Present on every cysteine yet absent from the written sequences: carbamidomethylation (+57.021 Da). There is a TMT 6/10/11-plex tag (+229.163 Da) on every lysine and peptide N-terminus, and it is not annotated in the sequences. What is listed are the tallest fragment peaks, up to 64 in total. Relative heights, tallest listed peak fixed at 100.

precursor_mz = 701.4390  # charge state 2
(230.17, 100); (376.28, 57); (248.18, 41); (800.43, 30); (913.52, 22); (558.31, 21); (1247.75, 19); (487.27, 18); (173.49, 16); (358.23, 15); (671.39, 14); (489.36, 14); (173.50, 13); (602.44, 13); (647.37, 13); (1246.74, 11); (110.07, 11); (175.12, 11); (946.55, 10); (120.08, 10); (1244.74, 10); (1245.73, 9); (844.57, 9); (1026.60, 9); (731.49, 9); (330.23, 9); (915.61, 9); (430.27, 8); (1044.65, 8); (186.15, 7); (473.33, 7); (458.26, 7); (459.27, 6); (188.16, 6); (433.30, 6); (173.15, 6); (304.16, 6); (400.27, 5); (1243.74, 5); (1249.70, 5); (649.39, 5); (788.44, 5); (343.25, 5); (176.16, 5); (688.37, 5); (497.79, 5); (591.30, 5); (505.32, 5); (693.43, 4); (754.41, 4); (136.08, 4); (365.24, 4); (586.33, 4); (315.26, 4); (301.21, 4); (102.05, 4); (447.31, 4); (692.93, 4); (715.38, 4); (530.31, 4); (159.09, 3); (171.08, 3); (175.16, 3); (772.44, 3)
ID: QEALELIK (0.80); else QEALELLK (0.20)
The I/L forms fit the peaks equally well.
Observed mass: 1400.863 Da
What each peak is for the first candidate:
102.05: immonium E
230.17: intact tag
330.23: a1
358.23: b1
376.28: y1
459.27: a2
487.27: b2
489.36: y2
530.31: a3
558.31: b3
602.44: y3
671.39: b4
692.93: prec-NH3(2+)
693.43: prec-NH3(2+) iso1
731.49: y4
772.44: a5
800.43: b5
844.57: y5
913.52: b6
915.61: y6
1026.60: b7
1044.65: y7

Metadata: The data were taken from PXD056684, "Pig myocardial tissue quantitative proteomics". Derived from Sus scrofa domesticus. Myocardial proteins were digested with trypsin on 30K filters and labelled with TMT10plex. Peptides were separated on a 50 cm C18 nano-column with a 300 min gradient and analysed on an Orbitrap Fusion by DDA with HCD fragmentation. Sample conditions: strain: Large White; material: myocardial tissue. Digestion: trypsin. Precursors were fragmented using HCD; instrument: Orbitrap Fusion.